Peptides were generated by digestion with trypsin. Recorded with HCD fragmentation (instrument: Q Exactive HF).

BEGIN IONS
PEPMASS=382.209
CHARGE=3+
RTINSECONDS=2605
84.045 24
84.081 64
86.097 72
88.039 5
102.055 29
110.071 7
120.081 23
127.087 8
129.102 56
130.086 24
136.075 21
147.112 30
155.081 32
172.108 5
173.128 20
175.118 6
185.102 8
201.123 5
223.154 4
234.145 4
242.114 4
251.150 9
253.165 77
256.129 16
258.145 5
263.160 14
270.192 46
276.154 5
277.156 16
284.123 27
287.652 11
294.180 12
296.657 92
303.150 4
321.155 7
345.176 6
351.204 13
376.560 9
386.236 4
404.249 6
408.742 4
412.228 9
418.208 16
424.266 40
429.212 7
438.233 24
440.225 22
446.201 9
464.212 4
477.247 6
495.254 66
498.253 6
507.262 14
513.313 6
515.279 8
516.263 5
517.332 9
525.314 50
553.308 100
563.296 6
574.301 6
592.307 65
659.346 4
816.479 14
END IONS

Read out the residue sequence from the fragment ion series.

The precursor, m/z 382.209 with charge state 3+, has neutral mass 1143.605 Da.

For the y series, read from the C-terminus and start from water plus a proton (19.018):
y1 147.112: +128.094 = K
y2 294.180: +147.068 = F
y3 351.204: +57.024 = G
y4 438.233: +87.029 = S
y5 495.254: +57.021 = G
y6 592.307: +97.053 = P
Step from the last y ion to MH+: 552.31 = a stretch that the mass alone does not identify

The b ladder begins at 1.007 (a proton) and is read from the N-terminus:
b2 270.192: +269.185 = a mass that would fit L/I + R
b4 424.266: +154.074 = a mass that would fit G + P
b5 553.308: +129.042 = E

Putting the steps together: [gap 269.185][gap 154.074]EPGSGFK. This is not a full sequence.

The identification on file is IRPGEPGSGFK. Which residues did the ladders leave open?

IR weighs 269.185, for the gap of 269.185.
PG weighs 154.074, for the gap of 154.074.
Peptide mass: 1143.604 Da (calculated).

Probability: 99%
Peaks accounted for: {"Imm-E-18": 84.045, "Imm-K-17": 84.081, "Imm-L/I": 86.097, "Imm-E": 102.055, "Imm-F": 120.081, "b2-17^2": 127.087, "y1-18": 129.102, "y1-17": 130.086, "y1": 147.112, "internal PG": 155.081, "b3-18^2": 175.118, "internal PGS": 242.114, "b2-17": 253.165, "b2": 270.192, "b5^2": 277.156, "internal PGE": 284.123, "y6-18^2": 287.652, "y2": 294.180, "y6^2": 296.657, "y3": 351.204, "b4": 424.266, "y9-18^2": 429.212, "y4": 438.233, "internal RPGE": 440.225, "internal PGSGF": 446.201, "y5-18": 477.247, "y5": 495.254, "y10-18^2": 507.262, "y10^2": 516.263, "a5": 525.314, "b5": 553.308, "y6-18": 574.301, "y6": 592.307}